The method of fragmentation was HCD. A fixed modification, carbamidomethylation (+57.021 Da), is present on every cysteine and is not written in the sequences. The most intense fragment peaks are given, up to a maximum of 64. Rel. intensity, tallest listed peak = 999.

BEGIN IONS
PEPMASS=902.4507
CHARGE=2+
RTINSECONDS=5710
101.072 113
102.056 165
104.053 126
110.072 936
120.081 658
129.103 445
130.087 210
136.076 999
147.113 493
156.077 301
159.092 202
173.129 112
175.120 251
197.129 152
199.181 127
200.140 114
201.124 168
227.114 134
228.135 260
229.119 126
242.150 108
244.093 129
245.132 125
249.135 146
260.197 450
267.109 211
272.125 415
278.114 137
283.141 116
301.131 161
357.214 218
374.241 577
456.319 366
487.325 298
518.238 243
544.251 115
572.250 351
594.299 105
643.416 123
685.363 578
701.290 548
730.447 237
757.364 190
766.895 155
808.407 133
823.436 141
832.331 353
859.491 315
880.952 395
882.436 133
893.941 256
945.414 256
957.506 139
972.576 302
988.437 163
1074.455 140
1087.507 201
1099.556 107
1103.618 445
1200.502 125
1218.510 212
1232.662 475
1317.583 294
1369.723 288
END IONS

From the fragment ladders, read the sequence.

Precursor record: m/z 902.4507 | charge 2+ | neutral mass 1802.887 Da.

Beginning at water plus a proton (19.018), read the y ions from the C-terminus:
y1 147.113: +128.095 = K
y2 260.197: +113.084 = L/I
y3 374.241: +114.044 = N
y4 487.325: +113.084 = L/I
y? 643.416: +156.091 = a gap that fits R, or G + V (order open)
y? 730.447: +87.031 = S
y? 859.491: +129.044 = E
y? 972.576: +113.085 = L/I
y? 1103.618: +131.042 = M
y? 1232.662: +129.044 = E
y? 1369.723: +137.061 = H
From the last y ion to the whole peptide (MH+): 434.17 = a stretch that the mass alone does not identify

The b series is read from the N-terminus and starts from a proton (1.007):
b2 272.125: +271.118 = a gap that fits D + R (order open)
b4 572.250: +300.125 = a gap that fits H + Y, or N + W (order open)
b5 701.290: +129.040 = E
b6 832.331: +131.041 = M
b7 945.414: +113.083 = L/I
b8 1074.455: +129.041 = E
b10 1218.510: +144.055 = a gap that fits G + S (order open)
b11 1317.583: +99.073 = V

Given the precursor mass, the b ion at 272.125 and the y ion at 1369.723 break bonds that are 163.05 apart: Y
Given the precursor mass, the b ion at 1218.510 and the y ion at 643.416 break bonds that are 57.02 apart: G

What the steps support is <271.118>YHEMLESGVLNLK; they leave the rest open. L is written for L/I.

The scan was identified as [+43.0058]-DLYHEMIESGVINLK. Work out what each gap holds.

271.118: [+43.0058]-DL, 271.117 by calculation
The peptide's calculated mass is 1802.887 Da.

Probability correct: 99%
Assignments: immonium E (102.06) | immonium M (104.05) | immonium H (110.07) | y1-H2O (129.10) | y1-NH3 (130.09) | immonium Y (136.08) | y1 (147.11) | internal IN-CO (200.14) | internal IN (228.14) | internal MI (245.13) | y2 (260.20) | internal HE (267.11) | b2 (272.13) | internal YH (301.13) | y3-NH3 (357.21) | y3 (374.24) | y4 (487.33) | a4 (544.25) | b4 (572.25) | y6 (643.42) | y12(2+) (685.36) | b5 (701.29) | y7 (730.45) | y13(2+) (766.90) | y14(2+) (823.44) | b6 (832.33) | y8 (859.49) | precursor-NH3(2+) (893.94) | b7 (945.41) | y9 (972.58) | b8 (1074.46) | y10 (1103.62) | b10-H2O (1200.50) | b10 (1218.51) | y11 (1232.66) | b11 (1317.58) | y12 (1369.72)